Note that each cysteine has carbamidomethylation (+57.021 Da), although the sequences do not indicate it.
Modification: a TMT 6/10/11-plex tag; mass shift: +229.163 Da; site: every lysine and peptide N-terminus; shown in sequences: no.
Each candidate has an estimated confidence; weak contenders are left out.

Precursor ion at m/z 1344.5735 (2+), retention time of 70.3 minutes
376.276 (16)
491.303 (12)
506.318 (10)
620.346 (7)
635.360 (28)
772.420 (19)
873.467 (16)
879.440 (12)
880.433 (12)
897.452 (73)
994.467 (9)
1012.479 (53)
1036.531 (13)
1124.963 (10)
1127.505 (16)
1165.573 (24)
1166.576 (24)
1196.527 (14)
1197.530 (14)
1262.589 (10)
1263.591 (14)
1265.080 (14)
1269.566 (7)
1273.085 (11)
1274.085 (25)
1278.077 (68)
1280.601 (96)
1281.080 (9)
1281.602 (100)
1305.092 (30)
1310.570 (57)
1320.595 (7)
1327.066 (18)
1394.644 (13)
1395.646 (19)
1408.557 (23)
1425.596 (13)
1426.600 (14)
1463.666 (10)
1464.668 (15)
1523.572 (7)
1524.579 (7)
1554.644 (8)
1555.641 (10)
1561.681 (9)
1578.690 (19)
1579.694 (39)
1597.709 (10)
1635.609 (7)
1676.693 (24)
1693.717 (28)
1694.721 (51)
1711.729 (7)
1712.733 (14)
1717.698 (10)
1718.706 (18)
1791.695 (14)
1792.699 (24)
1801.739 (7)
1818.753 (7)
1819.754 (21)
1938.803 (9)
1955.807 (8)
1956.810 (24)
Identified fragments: 376.276 y1 +K, 491.303 y2 +D, 620.346 y3 +E, 897.452 y5 +NY, 1012.479 y6 +D, 1127.505 y7 +D, 1408.557 y9 +NS(ph), 1523.572 y10 +D, 506.318 b2 +LY, 635.360 b3 +E, 772.420 b4 +H, 873.467 b5 +T, 1036.531 b6 +Y, 1165.573 b7 +E, 1280.601 b8 +D, 1394.644 b9 +N, 1791.695 b12 +S(ph)DD, 879.440 y5-H2O, 880.433 y5-NH3, 994.467 y6-H2O, 1196.527 y8-H3PO4, 1310.570 y9-H3PO4, 1425.596 y10-H3PO4, 1554.644 y11-H3PO4, 1717.698 y12-H3PO4, 1818.753 y13-H3PO4, 1955.807 y14-H3PO4, 1262.589 b8-H2O, 1463.666 b10-H3PO4, 1578.690 b11-H3PO4, 1693.717 b12-H3PO4, 1166.576 b7 isotope, 1197.530 y8-H3PO4 isotope, 1263.591 b8-H2O isotope, 1281.602 b8 isotope, 1395.646 b9 isotope, 1426.600 y10-H3PO4 isotope, 1464.668 b10-H3PO4 isotope, 1524.579 y10 isotope, 1555.641 y11-H3PO4 isotope, 1694.721 b12-H3PO4 isotope, 1718.706 y12-H3PO4 isotope, 1792.699 b12 isotope
First choice: LYEHTYEDNS(ph)DDNYEDK
Confidence: 99%
Elemental formula: C107[13C]8H165N24[15N]2O46P | Calculated mass: 2687.1318 Da | Error: +0.2 ppm | Explained intensity: 72% | Bonds covered: 14 of 16 | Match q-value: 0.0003 | Protein match: Splicing factor 3A subunit 1, putative (PF3D7_1474500, Q8IK93) | Protein positions: 444-460 | Organism: Plasmodium falciparum | Observed mass: 2687.132 Da | Order not shown by the fragments: L1-Y2, N13-Y14

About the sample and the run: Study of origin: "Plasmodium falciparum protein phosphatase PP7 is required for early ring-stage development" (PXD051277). The sample under study is from Plasmodium falciparum 3D7. The sample: strain: 3D7 DiCre PP7-HA:loxP; material: schizonts (saponin-lysed parasite pellet); medium: RPMI 1640 with Albumax II in human erythrocytes; extract: SMOAC phosphopeptide enrichment, basic reversed-phase fractionation; tmt channels: vehicle (DMSO) vs rapamycin-induced PP7 disruption, 5 each; fraction: fraction 4. The sample was digested using trypsin. MS instrument: Orbitrap Eclipse | fragmentation: CID.